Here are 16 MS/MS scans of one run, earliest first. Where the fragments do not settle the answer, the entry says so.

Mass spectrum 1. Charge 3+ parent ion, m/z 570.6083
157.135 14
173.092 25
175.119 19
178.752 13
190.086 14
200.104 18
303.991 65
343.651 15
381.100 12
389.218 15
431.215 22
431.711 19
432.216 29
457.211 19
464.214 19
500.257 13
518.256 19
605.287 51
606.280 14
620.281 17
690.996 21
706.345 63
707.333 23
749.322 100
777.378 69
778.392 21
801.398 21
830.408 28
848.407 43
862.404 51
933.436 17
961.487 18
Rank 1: GRDQYELAATSEQGGK
Match probability: 0.99
Runners-up: none
Calculated mass: 1708.8016 Da; Organism: Danio rerio; Measured neutral mass: 1708.803 Da; Peptide ends: one end was not made by the enzyme
Marked peaks: b6+ = 749.322 | y8+ = 777.378 | y7+ = 706.345 | y6+ = 605.287 | b7+ = 862.404 | y9+ = 848.407 | y9-H2O+ = 830.408 | internal AT = 173.092 | y5+ = 518.256 | b7++ = 431.711 | b4+ = 457.211 | y10+ = 961.487 | b5+ = 620.281 | b8+ = 933.436 | y4+ = 389.218

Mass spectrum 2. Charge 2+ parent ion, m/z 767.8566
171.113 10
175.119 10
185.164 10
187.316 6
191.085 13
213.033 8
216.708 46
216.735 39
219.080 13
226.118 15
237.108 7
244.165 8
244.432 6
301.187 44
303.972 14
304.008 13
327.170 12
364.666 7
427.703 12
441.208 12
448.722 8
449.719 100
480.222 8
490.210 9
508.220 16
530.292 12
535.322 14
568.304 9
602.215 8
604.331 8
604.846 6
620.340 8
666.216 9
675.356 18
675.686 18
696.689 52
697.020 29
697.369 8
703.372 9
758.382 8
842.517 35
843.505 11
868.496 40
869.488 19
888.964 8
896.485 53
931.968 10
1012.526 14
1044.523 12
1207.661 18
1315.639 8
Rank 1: M[Oxidation]ADSGGMPQITQPGK isolated at M+1
Match probability: 0.50
Runners-up: anything else (0.50)
Measured neutral mass: 1533.699 Da (M+1 peak)
Marked peaks: y3+ = 301.187 | y8+ = 868.496 | a2+ = 191.085 | b2+ = 219.080 | y5+ = 530.292 | b7+ = 666.216 | y13+ = 1315.639

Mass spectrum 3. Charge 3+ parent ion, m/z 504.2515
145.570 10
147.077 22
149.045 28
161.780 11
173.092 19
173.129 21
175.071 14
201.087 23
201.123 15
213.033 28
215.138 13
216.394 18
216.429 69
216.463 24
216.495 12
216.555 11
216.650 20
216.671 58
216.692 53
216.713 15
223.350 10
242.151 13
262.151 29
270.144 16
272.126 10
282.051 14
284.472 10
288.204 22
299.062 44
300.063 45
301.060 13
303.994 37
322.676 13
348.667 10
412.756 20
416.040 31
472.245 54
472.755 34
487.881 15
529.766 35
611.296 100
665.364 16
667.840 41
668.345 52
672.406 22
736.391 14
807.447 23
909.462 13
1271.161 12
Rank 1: SSLYDGIERPESR isolated at M+2
Match probability: 0.99
Runners-up: none
Calculated mass: 1507.7267 Da; Organism: Danio rerio; Measured neutral mass: 1509.733 Da (M+2 peak)
Marked peaks: y10++ = 611.296 | y8++ = 472.245 | y11++ 13C = 668.345 | y11++ = 667.840 | y9++ = 529.766 | y2+ = 262.151 | a2+ = 147.077 | b3-H2O+ = 270.144 | b2+ = 175.071 | y5++ = 322.676

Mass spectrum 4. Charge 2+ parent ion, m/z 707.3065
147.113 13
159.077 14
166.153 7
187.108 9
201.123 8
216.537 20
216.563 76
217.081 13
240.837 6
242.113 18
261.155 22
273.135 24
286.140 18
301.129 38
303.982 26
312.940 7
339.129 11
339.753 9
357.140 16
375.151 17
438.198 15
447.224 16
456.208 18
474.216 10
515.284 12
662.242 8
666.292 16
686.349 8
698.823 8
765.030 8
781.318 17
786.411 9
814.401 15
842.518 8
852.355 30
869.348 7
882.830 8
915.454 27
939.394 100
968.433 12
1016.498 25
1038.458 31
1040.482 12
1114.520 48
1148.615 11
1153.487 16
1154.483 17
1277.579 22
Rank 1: GTTDVSADMQEMK isolated at M+1
Match probability: 0.99
Runners-up: none
Calculated mass: 1411.5959 Da; Organism: Danio rerio; Measured neutral mass: 1412.598 Da (M+1 peak)
Marked peaks: y8+ = 939.394 | y9+ = 1038.458 | y7+ = 852.355 | b3-H2O+ = 242.113 | b5-H2O+ = 456.208 | b4+ = 375.151 | y10+ 13C = 1154.483 | y6+ = 781.318 | y5+ = 666.292 | b4-H2O+ = 357.140 | y10+ = 1153.487 | b2+ = 159.077 | y1+ = 147.113 | b5+ = 474.216

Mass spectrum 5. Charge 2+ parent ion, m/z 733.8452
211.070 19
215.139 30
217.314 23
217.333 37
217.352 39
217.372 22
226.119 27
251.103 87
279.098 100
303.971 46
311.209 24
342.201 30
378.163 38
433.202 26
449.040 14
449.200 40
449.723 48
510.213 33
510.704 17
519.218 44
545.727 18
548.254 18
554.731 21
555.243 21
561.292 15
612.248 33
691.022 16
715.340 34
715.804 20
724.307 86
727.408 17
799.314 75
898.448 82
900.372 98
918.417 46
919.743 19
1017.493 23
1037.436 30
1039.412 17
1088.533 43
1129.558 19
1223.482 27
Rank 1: DYVAVEQLDGDNK isolated at M+1
Match probability: 0.85
Runners-up: anything else (0.15)
Calculated mass: 1464.6733 Da; Organism: Danio rerio; Measured neutral mass: 1465.676 Da (M+1 peak)
Marked peaks: b2+ = 279.098 | a2+ = 251.103 | y8+ = 918.417 | y10+ = 1088.533 | b4+ = 449.200 | b3+ = 378.163 | y4+ = 433.202 | y9+ = 1017.493

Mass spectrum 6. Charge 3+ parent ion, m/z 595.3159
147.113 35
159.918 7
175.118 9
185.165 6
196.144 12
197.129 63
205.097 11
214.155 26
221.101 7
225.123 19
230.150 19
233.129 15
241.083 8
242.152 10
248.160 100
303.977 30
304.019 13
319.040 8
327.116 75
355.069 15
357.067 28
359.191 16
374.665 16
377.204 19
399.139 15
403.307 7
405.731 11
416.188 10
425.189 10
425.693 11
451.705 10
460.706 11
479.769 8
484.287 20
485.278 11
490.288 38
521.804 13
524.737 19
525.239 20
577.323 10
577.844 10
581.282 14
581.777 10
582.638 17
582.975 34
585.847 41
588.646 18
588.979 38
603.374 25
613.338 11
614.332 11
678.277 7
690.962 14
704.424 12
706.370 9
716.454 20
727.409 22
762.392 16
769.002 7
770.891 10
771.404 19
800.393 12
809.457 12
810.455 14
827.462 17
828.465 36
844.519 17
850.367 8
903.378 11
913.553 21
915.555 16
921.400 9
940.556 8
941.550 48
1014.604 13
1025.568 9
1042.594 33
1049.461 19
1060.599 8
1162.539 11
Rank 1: QLEEEHTAQIIIETK isolated at M+2
Match probability: 0.99
Runners-up: none
Calculated mass: 1780.9207 Da; Organism: Danio rerio; Measured neutral mass: 1782.926 Da (M+2 peak)
Marked peaks: y2+ = 248.160 | y4+ = 490.288 | p-NH3+++ = 588.979 | y1+ = 147.113 | a2+ = 214.155 | y5+ = 603.374 | b9-NH3++ = 525.239 | y6+ = 716.454 | y3+ = 377.204 | b9-NH3+ = 1049.461 | y2-H2O+ = 230.150 | b9-H2O++ = 524.737 | b2-NH3+ = 225.123 | p-H2O+++ = 588.646 | y7+ = 844.519 | y8+ = 915.555 | b6-H2O++ = 374.665 | y3-H2O+ = 359.191 | y13-NH3++ = 762.392 | b10-H2O++ = 581.282 | b10-NH3+ = 1162.539 | b7-H2O++ 13C = 425.693 | b8-H2O++ = 460.706 | y10++ = 577.323 | b7-H2O++ = 425.189 | b10-NH3++ = 581.777 | b2+ = 242.152 | y13++ = 770.891 | y12++ = 706.370 | b8-NH3+ = 921.400 | b7-NH3+ = 850.367

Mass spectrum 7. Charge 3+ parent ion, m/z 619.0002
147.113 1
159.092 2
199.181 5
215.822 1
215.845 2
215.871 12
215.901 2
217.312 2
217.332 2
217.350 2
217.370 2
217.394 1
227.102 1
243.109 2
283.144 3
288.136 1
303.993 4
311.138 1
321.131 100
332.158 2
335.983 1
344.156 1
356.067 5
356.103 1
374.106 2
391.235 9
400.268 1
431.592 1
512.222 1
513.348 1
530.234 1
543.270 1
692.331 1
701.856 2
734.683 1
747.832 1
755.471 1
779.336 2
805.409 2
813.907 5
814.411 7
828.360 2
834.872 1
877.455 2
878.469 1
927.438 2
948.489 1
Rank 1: LLPEHTDYEELIRPK isolated at M+2
Match probability: 0.80
Runners-up: anything else (0.20)
Measured neutral mass: 1853.979 Da (M+2 peak)
Marked peaks: y13++ 13C = 814.411 | a2+ = 199.181 | y13++ = 813.907 | b13++ = 805.409 | y4+ = 513.348 | y6+ = 755.471 | y1+ = 147.113 | y3+ = 400.268

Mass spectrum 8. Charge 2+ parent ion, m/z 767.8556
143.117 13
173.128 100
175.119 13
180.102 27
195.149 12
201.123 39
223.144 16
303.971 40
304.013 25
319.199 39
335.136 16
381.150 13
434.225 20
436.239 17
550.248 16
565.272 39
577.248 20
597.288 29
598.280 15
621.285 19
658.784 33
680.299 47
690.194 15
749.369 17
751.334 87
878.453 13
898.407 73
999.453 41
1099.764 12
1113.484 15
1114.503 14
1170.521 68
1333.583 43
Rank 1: SIYGNTFADENFR isolated at M+1
Match probability: 0.99
Runners-up: none
Calculated mass: 1532.6896 Da; Organism: Danio rerio; Measured neutral mass: 1533.697 Da (M+1 peak)
Marked peaks: a2+ = 173.128 | y6+ = 751.334 | y7+ = 898.407 | y10+ = 1170.521 | y5+ = 680.299 | y11+ = 1333.583 | y8+ = 999.453 | b2+ = 201.123 | y4+ = 565.272 | y11-NH3++ = 658.784 | y10-NH3++ = 577.248 | internal YGN = 335.136 | y9+ = 1113.484 | y1+ = 175.119

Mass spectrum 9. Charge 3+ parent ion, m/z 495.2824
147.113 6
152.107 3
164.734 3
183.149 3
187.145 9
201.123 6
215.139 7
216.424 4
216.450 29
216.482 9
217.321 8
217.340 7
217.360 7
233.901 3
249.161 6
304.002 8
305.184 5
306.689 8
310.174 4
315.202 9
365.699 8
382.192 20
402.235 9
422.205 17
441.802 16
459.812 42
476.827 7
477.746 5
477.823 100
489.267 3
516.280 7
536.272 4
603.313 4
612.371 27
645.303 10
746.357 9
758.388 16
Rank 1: LSSHGYILPLSPAK isolated at M+1
Match probability: 0.99
Runners-up: none
Calculated mass: 1481.8242 Da; Organism: Danio rerio; Measured neutral mass: 1482.825 Da (M+1 peak)
Marked peaks: y6+ = 612.371 | b7+ = 758.388 | b6+ = 645.303 | y3+ = 315.202 | y4+ = 402.235 | y6++ = 306.689 | y1+ = 147.113 | y5-H2O++ = 249.161 | b2+ = 201.123 | p-NH3+++ = 489.267

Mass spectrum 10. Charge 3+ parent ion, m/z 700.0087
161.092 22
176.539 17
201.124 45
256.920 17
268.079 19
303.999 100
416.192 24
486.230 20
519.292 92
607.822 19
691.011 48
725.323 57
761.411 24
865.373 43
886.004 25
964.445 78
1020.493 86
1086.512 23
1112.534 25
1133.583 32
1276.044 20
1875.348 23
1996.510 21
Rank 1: KYDADQSGVIGSDELPGAFK isolated at M+1
Match probability: 0.90
Runners-up: none
Calculated mass: 2096.0062 Da; Organism: Danio rerio; Measured neutral mass: 2097.004 Da (M+1 peak)
Marked peaks: y5+ = 519.292 | y10+ = 1020.493 | b9+ = 964.445 | b8+ = 865.373 | y11+ = 1133.583 | y7+ = 761.411 | y12-H2O++ = 607.822

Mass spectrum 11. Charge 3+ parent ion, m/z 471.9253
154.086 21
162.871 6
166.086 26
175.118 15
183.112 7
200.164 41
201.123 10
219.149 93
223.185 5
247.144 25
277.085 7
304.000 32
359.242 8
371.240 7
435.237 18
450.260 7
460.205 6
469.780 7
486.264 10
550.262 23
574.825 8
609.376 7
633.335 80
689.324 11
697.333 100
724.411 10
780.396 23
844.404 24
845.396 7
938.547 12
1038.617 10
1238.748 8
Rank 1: VM[Oxidation]EVTLDHLLAR isolated at M+1
Match probability: 0.75
Runners-up: anything else (0.25)
Measured neutral mass: 1412.754 Da (M+1 peak)
Marked peaks: y1+ = 175.118 | y8+ = 938.547 | y6+ = 724.411 | y10-H2O++ = 574.825 | y3+ = 359.242 | b2-CH4SO+ = 183.112 | y8++ = 469.780 | y5+ = 609.376 | p-CH4SO+++ = 450.260

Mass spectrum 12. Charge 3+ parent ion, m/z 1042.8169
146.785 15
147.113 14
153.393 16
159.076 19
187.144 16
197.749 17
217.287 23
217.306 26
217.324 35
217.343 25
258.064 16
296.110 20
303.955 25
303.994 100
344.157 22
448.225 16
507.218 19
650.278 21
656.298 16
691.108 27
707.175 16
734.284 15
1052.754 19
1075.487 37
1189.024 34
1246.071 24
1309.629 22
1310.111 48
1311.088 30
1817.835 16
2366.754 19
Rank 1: TGGQYGAINNPHVGGPN[Deamidated]GGGAGAGAGWVSDWDK isolated at M+1
Match probability: 0.85
Runners-up: TGGQYGAINNPHVGGPNGGGAGAGAGWVSDWDK isolated at M+2 (0.05)
Either deamidation, or the instrument picked a heavier isotope.
Calculated mass: 3124.4023 Da; Organism: Danio rerio; Measured neutral mass: 3125.429 Da (M+1 peak)
Marked peaks, taking the likeliest candidate: y28++ = 1310.111 | y23++ = 1075.487 | b27++ = 1189.024 | y26++ = 1246.071 | b4+ = 344.157 | b13+ = 1309.629 | y5+ = 650.278 | b5+ = 507.218 | b2+ = 159.076 | y3+ = 448.225 | y1+ = 147.113

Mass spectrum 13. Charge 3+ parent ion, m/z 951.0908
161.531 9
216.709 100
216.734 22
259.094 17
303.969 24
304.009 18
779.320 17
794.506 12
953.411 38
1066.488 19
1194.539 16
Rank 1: EAEEKPVEEEEEEVQIYEFM[Oxidation]GYK isolated at M+1
Match probability: 0.60
Runners-up: anything else (0.40)
Measured neutral mass: 2850.251 Da (M+1 peak)
Marked peaks: y7+ = 953.411 | y8+ = 1066.488 | b13++ = 779.320 | y9+ = 1194.539

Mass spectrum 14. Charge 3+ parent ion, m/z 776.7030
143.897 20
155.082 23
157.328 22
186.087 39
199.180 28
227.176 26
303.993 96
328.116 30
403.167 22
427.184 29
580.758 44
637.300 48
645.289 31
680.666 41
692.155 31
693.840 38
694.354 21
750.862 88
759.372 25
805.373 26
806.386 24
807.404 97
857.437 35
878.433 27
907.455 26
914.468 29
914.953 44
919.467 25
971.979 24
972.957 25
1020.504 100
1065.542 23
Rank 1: ATDPDDVINLIPAC[Carbamidomethyl]EREENR isolated at M+1
Match probability: 0.90
Runners-up: none
Calculated mass: 2326.0859 Da; Organism: Danio rerio; Measured neutral mass: 2327.087 Da (M+1 peak)
Marked peaks: y17++ = 1020.504 | y13++ = 807.404 | y12++ = 750.862 | y10++ = 637.300 | y9++ = 580.758 | y17+++ = 680.666 | y11++ = 693.840 | internal PDDV = 427.184 | internal LI-CO = 199.180 | internal LI = 227.176 | b2-H2O+ = 155.082

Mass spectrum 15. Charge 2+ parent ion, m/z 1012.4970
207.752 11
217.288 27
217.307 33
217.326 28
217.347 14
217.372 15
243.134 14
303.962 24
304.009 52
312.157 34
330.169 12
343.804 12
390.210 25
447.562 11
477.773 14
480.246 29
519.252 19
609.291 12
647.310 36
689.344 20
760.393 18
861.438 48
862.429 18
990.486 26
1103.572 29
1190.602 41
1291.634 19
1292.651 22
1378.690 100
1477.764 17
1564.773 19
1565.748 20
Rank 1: ESLESVSTSLETLQEGTGR isolated at M+1
Match probability: 0.99
Runners-up: none
Calculated mass: 2021.9753 Da; Organism: Danio rerio; Measured neutral mass: 2022.979 Da (M+1 peak)
Marked peaks: y13+ = 1378.690 | y8+ = 861.438 | y11+ = 1190.602 | y6+ = 647.310 | b3-H2O+ = 312.157 | y10+ = 1103.572 | y9+ = 990.486 | y4+ = 390.210 | y12+ = 1291.634 | y15+ = 1564.773 | y5+ = 519.252 | y7+ = 760.393 | y14+ = 1477.764 | internal LE = 243.134 | b3+ = 330.169

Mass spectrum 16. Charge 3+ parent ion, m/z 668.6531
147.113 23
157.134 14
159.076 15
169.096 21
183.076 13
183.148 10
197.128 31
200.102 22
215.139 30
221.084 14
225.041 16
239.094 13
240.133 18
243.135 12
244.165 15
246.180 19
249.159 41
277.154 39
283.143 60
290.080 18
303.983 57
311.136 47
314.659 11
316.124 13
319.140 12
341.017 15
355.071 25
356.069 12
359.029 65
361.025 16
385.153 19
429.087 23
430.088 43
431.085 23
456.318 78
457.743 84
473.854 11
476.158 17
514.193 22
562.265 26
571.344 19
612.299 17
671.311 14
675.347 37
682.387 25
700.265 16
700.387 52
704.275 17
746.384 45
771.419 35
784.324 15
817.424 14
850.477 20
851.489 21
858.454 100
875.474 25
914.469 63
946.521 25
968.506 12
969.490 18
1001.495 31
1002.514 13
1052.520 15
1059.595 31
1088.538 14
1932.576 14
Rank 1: EIC[Carbamidomethyl]EWVEAQSAEDPLVK isolated at M+1
Match probability: 0.99
Runners-up: none
Calculated mass: 2001.9354 Da; Organism: Danio rerio; Measured neutral mass: 2002.937 Da (M+1 peak)
Marked peaks: y8+ = 858.454 | y4+ = 456.318 | y6+ = 700.387 | y7+ = 771.419 | a2+ = 215.139 | y1+ = 147.113 | b4-H2O+ = 514.193 | b3-H2O+ = 385.153 | y2+ = 246.180 | y5+ = 571.344 | y9-NH3+ = 969.490 | internal C[Carbamidomethyl]EW = 476.158 | y9-H2O+ = 968.506 | b2+ = 243.135

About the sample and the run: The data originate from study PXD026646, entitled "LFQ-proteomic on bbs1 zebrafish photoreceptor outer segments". Species of origin: Danio rerio. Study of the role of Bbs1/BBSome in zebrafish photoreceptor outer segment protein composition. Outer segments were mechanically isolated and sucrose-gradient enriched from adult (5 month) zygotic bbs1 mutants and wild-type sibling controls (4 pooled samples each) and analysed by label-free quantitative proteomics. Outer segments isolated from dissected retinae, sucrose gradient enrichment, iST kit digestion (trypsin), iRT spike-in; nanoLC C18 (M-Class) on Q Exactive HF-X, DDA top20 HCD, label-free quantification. Conditions of this sample: material: photoreceptor outer segments (retina); genotype: bbs1 knockout; time: adult, 5 months; extract: sucrose gradient enriched outer segments. Protease used: trypsin. Fragmentation = HCD.